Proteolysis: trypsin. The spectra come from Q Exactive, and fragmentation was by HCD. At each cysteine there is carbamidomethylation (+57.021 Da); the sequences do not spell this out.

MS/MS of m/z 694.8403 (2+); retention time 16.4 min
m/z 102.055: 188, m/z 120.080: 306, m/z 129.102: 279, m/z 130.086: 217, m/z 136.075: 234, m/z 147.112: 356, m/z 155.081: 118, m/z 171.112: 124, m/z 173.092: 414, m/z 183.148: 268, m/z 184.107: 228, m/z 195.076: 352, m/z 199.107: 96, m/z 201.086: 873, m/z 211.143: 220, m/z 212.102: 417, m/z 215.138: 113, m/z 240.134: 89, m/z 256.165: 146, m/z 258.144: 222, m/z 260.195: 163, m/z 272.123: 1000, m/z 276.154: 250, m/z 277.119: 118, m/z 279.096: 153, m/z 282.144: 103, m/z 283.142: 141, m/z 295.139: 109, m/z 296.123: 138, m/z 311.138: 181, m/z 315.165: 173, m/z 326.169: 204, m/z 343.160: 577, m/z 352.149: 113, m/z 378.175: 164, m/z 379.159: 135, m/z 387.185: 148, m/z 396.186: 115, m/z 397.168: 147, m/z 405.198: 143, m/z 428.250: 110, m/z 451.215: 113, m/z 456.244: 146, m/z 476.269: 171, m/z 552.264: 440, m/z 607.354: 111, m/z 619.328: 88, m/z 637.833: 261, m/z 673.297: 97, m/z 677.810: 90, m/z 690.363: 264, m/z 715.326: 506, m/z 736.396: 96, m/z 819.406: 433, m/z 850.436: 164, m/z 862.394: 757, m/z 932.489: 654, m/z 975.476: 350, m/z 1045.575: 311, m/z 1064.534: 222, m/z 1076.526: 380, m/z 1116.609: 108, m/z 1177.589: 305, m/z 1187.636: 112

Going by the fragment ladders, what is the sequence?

Precursor (2+) at m/z 694.8403: neutral mass 1387.666 Da.

y series, reading in from the C-terminus, initial value water plus a proton (19.018):
y1 147.112: +128.094 = K
y2 276.154: +129.042 = E
y3 405.198: +129.044 = E
y4 552.264: +147.066 = F
y5 715.326: +163.062 = Y
y6 862.394: +147.068 = F
y7 975.476: +113.082 = L/I
y8 1076.526: +101.050 = T
Gap from the last y ion to MH+: 312.15 = a gap, not read here

These steps get as far as [312.15 Da]TLFYFEEK, leaving the gaps open. Leu and Ile weigh the same, so both are written L.

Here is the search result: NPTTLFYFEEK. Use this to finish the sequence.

312.15 = NPT (calculated 312.143)
The peptide's calculated mass is 1387.666 Da.

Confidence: 0.99
Interpreted peaks: 147.112 y1, 276.154 y2, 405.198 y3, 552.264 y4, 715.326 y5, 862.394 y6, 975.476 y7, 1076.526 y8, 212.102 b2, 129.102 y1-18, 130.086 y1-17, 258.144 y2-18, 387.185 y3-18, 195.076 b2-17, 295.139 b3-18, 296.123 b3-17, 396.186 b4-18, 397.168 b4-17, 819.406 b7-18, 184.107 a2, 171.112 internal-PT-28, 199.107 internal-PT, 215.138 internal-TL, 277.119 internal-FE, 283.142 internal-FY-28, 311.138 internal-FY, 102.055 immonium E, 120.080 immonium F, 136.075 immonium Y